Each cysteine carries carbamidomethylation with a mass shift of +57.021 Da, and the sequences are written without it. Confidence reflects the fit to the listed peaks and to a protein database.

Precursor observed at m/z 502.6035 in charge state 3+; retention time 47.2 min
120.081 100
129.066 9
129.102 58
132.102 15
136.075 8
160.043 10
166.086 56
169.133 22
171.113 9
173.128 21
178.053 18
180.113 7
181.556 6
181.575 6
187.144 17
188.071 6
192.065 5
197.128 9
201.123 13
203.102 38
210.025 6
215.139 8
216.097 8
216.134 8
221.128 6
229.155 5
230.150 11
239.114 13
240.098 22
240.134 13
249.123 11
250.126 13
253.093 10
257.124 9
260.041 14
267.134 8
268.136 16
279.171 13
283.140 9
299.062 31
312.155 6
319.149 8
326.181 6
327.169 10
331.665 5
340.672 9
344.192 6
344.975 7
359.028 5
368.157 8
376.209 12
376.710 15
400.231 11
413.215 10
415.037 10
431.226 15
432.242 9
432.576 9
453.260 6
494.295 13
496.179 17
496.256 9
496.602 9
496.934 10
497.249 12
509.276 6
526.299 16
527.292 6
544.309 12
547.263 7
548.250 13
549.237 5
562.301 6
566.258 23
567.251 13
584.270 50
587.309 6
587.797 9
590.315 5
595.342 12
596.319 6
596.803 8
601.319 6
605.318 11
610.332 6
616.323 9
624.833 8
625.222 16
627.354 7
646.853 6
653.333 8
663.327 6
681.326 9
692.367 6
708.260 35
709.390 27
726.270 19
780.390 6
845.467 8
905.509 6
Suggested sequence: QQEKSPVNTKSLF [0.99]
Theoretical neutral mass: 1504.7886 Da | Precursor mass error: +0.1 ppm | Backbone bonds with an ion: 7 of 12 | Measured neutral mass: 1504.789 Da | Termini: one end was not made by the enzyme
Peaks accounted for: {"F immonium": 120.08, "y1": 166.09, "b2-H2O": 239.11, "b2-NH3": 240.10, "b4-NH3++": 249.12, "b2": 257.12, "y2": 279.17, "int(NTK-H2O)": 326.18, "b6-H2O++": 340.67, "int(NTK)": 344.19, "b3-H2O": 368.16, "int(NTKS)": 431.23, "y8++": 453.26, "y4": 494.30, "b4-H2O": 496.26, "precursor-H2O+++": 496.60, "precursor-NH3+++": 496.93, "b5-NH3": 584.27, "y5": 595.34, "b11-H2O++": 605.32, "b6-NH3": 681.33, "y6-NH3": 692.37, "y6": 709.39, "b7-NH3": 780.39, "y8": 905.51}

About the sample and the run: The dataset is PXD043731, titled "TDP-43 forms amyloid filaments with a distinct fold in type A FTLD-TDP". Sample source (organism): Homo sapiens. Enzyme used for proteolysis: chymotrypsin. How were the spectra acquired? On Orbitrap Eclipse, using HCD.